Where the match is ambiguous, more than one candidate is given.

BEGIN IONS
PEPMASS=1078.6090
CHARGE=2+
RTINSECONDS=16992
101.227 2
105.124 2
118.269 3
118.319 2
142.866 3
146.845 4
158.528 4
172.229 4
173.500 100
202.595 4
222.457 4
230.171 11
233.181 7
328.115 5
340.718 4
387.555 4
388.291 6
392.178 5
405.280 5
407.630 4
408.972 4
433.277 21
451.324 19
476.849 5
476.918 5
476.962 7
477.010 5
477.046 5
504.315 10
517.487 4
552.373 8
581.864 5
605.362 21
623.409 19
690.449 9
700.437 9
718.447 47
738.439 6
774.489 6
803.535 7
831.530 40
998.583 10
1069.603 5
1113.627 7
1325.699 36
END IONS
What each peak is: 451.324 (y1), 552.373 (y2), 623.409 (y3), 738.439 (y4), 998.583 (y6), 1113.627 (y7), 1325.699 (y9), 433.277 (b1), 504.315 (b2), 605.362 (b3), 718.447 (b4), 831.530 (b5), 700.437 (b4-H2O), 405.280 (a1), 690.449 (a4), 803.535 (a5), 1069.603 (p-H2O++), 328.115 (internal-PDD)
Candidate sequences:
1. [TMTpro]-QATLIPDDLFDATK[TMTpro] | very strong, 99%
Calculated monoisotopic mass: 2155.2022 Da
Explained intensity: 56%
Taxon: Mus musculus
Order taken from the database: P6-D7, L9-F10

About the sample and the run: Sample origin: Mus musculus. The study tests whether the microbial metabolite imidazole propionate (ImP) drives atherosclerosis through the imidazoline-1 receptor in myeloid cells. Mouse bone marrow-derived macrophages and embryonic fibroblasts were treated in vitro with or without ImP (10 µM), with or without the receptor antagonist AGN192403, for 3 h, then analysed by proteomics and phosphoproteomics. Digestion enzyme: trypsin. Tandem mass spectra were obtained on Orbitrap Fusion by means of HCD fragmentation.